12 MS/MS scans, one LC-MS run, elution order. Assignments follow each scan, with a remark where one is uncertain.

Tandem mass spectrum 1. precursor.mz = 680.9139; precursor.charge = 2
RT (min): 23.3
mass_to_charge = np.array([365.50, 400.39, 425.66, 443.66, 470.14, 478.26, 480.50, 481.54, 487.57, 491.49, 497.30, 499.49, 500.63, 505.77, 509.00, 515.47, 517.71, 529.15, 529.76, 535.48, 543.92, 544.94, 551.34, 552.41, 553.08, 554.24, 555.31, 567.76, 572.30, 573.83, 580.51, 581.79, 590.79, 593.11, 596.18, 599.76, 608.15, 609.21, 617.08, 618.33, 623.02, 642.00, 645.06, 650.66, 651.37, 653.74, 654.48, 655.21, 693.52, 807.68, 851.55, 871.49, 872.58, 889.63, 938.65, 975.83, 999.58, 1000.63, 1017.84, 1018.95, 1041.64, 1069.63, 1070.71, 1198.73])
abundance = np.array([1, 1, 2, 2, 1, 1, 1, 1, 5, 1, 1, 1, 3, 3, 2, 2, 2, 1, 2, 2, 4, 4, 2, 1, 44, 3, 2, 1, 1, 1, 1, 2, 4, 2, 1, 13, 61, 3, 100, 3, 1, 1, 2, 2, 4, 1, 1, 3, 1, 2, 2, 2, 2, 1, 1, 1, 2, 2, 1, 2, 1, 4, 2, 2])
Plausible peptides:
* VVKARRASSMKK	0.99
PTMs: none | Formula: C57H109N21O15S | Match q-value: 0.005
Interpreted peaks: y6 651.37; b10^2 543.92; b11^2 608.15; b10-NH3 1069.63; b11-NH3^2 599.76; b10-NH3 13C 1070.71

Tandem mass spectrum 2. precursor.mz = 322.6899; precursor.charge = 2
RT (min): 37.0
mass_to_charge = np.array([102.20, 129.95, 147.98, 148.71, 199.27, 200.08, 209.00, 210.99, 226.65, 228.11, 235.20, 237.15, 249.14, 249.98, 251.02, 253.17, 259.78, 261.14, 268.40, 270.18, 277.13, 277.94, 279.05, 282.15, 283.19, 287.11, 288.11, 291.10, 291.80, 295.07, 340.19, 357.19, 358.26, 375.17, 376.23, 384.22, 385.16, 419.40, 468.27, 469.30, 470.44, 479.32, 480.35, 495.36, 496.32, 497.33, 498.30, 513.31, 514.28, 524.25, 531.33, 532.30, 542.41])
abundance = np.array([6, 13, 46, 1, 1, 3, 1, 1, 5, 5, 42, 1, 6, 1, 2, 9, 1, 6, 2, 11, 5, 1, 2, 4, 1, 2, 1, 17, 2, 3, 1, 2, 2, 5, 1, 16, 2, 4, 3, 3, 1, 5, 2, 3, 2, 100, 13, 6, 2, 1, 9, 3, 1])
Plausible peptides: unidentified

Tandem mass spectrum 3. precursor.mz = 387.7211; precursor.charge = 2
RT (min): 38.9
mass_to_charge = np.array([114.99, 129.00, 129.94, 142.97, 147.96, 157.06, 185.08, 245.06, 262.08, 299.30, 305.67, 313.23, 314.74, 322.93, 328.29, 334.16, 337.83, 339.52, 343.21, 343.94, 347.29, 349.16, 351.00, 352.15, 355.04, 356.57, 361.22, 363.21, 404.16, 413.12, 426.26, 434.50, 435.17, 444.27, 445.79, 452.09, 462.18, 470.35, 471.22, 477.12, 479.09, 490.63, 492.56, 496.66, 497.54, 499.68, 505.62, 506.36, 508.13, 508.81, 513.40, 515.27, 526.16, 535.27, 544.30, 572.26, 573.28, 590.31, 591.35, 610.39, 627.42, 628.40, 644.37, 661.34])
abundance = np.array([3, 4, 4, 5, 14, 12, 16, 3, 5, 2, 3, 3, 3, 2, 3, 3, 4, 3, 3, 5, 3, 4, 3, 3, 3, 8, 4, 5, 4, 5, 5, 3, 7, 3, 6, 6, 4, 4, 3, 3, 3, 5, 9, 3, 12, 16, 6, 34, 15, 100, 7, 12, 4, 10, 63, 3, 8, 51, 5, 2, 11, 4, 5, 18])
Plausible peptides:
* LAKLSNE	0.85
* ALKLSNE	0.15
The fragments do not clearly separate these candidates.
PTMs: none | Formula: C33H59N9O12 | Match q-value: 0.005
Interpreted peaks under the best match: y1 147.96; y2 262.08; y3 349.16; y4 462.18; y5 590.31; y6 661.34; b2 185.08; b3 313.23; b4 426.26; b5 513.40; b6 627.42; y2-NH3 245.06; y4-H2O 444.27; y5-H2O 572.26; y5-NH3 573.28; b6-NH3 610.39; a2 157.06; y5 13C 591.35; b6 13C 628.40

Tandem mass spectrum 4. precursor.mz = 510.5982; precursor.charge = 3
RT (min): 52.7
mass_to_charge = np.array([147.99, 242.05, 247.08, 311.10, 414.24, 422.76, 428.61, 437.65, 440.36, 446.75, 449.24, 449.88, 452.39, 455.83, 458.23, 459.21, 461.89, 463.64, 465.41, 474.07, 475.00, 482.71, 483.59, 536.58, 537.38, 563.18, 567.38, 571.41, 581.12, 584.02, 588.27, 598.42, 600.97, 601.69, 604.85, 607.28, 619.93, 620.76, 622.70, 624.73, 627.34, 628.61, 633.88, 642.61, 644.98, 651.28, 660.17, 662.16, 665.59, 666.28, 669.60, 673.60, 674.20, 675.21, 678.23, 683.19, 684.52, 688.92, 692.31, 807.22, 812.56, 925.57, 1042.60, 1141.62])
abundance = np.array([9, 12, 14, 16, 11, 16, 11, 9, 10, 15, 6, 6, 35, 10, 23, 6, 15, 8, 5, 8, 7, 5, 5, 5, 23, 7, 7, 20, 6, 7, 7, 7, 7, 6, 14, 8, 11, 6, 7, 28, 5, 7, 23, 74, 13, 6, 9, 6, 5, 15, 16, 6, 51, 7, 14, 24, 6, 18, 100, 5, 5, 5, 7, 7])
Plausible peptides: unassigned

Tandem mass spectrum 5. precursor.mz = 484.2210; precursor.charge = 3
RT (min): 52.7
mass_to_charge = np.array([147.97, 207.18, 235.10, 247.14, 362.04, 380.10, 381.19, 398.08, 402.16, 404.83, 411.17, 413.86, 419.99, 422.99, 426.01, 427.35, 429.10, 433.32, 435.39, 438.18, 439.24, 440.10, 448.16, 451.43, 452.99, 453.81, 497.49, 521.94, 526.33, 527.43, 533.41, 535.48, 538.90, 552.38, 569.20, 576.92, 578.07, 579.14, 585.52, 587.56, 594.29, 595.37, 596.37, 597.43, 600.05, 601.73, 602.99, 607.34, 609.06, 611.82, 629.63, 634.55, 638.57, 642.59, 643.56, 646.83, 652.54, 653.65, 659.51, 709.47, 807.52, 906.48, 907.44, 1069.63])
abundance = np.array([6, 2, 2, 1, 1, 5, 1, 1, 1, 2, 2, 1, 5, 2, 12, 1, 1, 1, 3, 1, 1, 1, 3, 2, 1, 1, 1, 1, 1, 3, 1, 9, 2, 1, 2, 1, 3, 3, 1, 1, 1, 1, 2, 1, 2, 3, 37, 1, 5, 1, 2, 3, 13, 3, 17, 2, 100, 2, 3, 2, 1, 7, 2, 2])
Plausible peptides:
* FSYPKEHGEEVE	0.90
PTMs: none | Formula: C65H91N15O23 | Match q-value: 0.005
Interpreted peaks: y1 147.97; y9^2 527.43; y10^2 609.06; b10^2 602.99; b3-H2O 380.10; b11-H2O^2 or y11-H2O^2 643.56; y11^2 or b11^2 652.54; b3-H2O 13C 381.19

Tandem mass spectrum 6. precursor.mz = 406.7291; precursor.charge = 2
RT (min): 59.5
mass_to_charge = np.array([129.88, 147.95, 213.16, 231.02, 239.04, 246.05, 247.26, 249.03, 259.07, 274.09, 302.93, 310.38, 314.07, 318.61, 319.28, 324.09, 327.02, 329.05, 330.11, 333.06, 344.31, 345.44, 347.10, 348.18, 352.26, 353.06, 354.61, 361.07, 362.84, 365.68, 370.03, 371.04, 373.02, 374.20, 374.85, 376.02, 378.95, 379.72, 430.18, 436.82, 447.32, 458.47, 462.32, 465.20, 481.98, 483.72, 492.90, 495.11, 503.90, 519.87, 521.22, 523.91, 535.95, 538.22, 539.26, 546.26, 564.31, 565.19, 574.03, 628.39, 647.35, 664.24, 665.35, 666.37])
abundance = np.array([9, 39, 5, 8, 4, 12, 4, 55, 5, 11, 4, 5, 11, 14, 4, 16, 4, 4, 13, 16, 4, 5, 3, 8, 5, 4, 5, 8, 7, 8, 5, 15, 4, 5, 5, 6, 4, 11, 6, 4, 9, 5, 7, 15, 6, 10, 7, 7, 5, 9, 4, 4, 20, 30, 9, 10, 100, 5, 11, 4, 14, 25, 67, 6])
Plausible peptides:
* HTLLVTE	0.90
PTMs: none | Formula: C36H61N9O12 | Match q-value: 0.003
Interpreted peaks: y1 147.95; y2 249.03; y3 348.18; b2 239.04; b3 352.26; b4 465.20; b5 564.31; b6 665.35; y2-H2O 231.02; y3-H2O 330.11; b5-H2O 546.26; b6-H2O 647.35; a3 324.09; b5 13C 565.19; b6 13C 666.37

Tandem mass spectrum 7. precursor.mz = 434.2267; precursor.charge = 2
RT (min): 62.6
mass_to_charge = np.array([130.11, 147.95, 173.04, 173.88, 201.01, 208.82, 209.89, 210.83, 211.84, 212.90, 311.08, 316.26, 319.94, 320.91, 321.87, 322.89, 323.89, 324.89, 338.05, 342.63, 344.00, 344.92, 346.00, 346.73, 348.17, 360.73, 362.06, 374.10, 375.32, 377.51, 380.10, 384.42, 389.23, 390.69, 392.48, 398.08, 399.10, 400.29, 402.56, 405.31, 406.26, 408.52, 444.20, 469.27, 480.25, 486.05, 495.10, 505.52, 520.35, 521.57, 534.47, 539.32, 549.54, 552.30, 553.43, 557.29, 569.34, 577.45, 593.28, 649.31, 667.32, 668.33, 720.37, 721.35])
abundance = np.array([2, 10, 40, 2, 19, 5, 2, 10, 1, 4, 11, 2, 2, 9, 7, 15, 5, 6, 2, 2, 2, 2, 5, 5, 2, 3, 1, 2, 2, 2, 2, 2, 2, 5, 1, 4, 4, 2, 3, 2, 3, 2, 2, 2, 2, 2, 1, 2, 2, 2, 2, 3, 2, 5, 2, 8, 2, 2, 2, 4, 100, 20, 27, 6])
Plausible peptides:
* SLDKLYE	0.90
PTMs: none | Formula: C39H62N8O14
Interpreted peaks: y1 147.95; y2 311.08; y4 552.30; y5 667.32; y6^2 390.69; b2 201.01; b3 316.26; b4 444.20; b5 557.29; b6 720.37; y1-H2O 130.11; y3-H2O 406.26; y5-H2O 649.31; b5-H2O 539.32; a2 173.04; y4 13C 553.43; y5 13C 668.33; b6 13C 721.35

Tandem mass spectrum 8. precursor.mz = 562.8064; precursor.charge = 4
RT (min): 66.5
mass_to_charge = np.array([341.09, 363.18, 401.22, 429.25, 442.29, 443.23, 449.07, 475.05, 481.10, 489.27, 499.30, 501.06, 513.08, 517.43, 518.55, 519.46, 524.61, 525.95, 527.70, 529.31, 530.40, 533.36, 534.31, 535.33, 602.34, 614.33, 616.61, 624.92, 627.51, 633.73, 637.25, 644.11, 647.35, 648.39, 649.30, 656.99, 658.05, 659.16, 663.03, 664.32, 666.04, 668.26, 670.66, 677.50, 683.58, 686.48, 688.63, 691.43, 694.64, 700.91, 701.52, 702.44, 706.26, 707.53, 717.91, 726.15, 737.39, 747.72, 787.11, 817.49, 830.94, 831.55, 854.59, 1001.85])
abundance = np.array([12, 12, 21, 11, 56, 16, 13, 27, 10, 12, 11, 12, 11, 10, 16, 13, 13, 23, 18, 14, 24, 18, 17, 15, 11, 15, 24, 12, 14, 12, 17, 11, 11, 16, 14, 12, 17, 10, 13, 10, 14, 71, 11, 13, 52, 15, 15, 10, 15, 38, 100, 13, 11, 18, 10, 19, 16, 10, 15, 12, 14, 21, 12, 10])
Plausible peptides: not identified

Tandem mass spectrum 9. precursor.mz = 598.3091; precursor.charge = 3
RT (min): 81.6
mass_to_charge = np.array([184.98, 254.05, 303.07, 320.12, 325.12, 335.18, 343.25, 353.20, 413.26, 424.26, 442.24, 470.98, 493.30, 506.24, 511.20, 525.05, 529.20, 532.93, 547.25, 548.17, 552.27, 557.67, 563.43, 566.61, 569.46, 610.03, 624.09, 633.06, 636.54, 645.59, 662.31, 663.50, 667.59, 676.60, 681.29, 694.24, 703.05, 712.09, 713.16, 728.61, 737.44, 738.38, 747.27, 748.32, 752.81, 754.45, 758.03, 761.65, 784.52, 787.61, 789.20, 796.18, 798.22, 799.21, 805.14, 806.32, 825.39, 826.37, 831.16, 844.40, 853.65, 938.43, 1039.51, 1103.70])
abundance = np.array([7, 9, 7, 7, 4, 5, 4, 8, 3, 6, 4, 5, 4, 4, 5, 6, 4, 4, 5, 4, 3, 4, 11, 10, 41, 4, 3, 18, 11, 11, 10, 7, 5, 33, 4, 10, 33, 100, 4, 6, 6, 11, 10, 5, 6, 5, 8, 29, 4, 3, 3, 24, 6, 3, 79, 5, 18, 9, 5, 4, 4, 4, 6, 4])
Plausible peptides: no confident match

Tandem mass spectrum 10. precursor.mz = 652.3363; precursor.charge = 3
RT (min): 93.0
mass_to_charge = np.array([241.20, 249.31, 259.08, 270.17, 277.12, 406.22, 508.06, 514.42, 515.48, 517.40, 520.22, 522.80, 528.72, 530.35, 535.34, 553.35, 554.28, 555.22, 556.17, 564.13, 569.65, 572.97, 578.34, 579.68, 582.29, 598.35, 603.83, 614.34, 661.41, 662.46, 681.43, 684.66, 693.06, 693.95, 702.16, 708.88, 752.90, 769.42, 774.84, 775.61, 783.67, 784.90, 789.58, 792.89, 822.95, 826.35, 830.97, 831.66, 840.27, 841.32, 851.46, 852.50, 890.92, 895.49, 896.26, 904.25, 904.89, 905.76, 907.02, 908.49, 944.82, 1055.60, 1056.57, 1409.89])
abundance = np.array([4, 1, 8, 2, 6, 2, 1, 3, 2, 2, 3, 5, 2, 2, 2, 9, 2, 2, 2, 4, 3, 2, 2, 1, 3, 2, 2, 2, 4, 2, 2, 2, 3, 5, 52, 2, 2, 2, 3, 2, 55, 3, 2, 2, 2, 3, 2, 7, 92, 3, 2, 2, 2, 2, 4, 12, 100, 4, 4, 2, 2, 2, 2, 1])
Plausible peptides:
* IRLFMKEDQLQYLEE	0.99
PTMs: none | Formula: C88H139N21O27S | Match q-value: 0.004
Interpreted peaks: y2 277.12; y4 553.35; b5 661.41; b11^2 702.16; b12^2 783.67; b13^2 840.27; b14^2 904.89; y2-H2O 259.08; y4-H2O 535.34; b11-H2O^2 693.06; b14-H2O^2 895.49; y4 13C 554.28; b5 13C 662.46

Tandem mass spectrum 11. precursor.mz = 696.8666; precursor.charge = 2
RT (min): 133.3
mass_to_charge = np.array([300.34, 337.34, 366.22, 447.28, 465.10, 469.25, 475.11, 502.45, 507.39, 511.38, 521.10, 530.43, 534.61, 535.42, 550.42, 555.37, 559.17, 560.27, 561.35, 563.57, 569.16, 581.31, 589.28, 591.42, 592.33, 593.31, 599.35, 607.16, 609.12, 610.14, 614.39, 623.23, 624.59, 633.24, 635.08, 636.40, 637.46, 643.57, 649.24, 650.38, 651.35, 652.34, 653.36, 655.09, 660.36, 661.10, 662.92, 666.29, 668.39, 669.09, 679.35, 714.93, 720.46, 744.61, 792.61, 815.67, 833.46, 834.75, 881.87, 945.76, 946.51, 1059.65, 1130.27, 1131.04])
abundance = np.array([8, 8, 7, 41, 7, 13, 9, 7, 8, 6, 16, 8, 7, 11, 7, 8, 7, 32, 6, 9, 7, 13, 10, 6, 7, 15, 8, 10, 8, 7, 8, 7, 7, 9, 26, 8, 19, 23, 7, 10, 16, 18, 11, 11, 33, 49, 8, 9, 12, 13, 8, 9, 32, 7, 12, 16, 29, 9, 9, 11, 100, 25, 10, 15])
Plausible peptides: no confident match

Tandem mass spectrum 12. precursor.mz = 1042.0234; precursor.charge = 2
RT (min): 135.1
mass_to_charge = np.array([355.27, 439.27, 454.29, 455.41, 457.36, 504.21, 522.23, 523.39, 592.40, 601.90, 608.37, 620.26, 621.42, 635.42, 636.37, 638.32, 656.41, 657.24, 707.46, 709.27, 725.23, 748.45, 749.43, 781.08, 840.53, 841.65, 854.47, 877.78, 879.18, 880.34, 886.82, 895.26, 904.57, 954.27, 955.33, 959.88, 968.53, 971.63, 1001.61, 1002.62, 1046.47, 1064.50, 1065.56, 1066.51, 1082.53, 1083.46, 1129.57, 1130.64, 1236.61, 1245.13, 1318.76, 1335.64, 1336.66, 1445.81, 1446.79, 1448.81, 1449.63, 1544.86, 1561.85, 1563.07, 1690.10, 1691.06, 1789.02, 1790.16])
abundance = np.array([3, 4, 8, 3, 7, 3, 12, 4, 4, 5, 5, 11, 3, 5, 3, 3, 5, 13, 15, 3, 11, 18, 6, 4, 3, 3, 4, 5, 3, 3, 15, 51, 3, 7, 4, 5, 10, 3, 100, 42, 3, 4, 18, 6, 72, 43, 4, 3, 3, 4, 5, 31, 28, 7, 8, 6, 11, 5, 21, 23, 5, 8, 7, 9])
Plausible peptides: unknown

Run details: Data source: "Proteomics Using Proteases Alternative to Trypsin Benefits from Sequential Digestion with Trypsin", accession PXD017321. The sample was prepared from Schizosaccharomyces pombe OY26. Sample details: strain: oy26; material: whole cell lysate; extract: in-gel digest with GluC. Peptides were produced with Glu-C as the protease. Fragmentation by CID; spectra measured on LTQ Orbitrap Elite. Fragment masses are of low resolution, good to about 0.5 m/z.